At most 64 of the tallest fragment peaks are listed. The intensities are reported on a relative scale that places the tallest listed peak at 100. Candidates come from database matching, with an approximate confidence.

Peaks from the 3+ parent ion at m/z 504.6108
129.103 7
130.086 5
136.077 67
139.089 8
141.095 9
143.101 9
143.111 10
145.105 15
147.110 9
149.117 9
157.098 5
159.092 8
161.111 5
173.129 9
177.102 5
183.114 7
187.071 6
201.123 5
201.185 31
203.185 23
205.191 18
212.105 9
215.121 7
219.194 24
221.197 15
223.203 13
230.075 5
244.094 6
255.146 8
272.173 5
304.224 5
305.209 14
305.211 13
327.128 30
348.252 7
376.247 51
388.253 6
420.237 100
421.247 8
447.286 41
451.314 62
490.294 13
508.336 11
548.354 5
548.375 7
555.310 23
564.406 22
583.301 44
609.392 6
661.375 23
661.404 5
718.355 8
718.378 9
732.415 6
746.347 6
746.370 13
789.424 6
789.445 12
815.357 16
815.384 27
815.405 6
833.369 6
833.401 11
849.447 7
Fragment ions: 376.25 = b1, 305.21 = tag ion, 490.29 = b3, 255.15 = y2-NH3, 159.09 = W immonium, 348.25 = a1, 272.17 = y2
Ranked matches:
  [+304.2054]-AGGPEGPAWLPR (confidence 90%)
Molecular formula: C62[13C]7H106N19[15N]O18
Theoretical neutral mass: 1510.8199 Da
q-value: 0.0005
Protein's organism: Felis catus
Order taken from the database: P4-L10, P11-R12

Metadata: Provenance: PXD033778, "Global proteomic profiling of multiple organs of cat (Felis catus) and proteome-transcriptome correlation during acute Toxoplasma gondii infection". Organism: Felis catus. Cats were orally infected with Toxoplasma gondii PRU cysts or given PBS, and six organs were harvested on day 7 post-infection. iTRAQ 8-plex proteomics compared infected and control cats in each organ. Sample details: time: 7 days post-infection. The proteins had been digested by trypsin. The peptides were measured on TripleTOF 5600.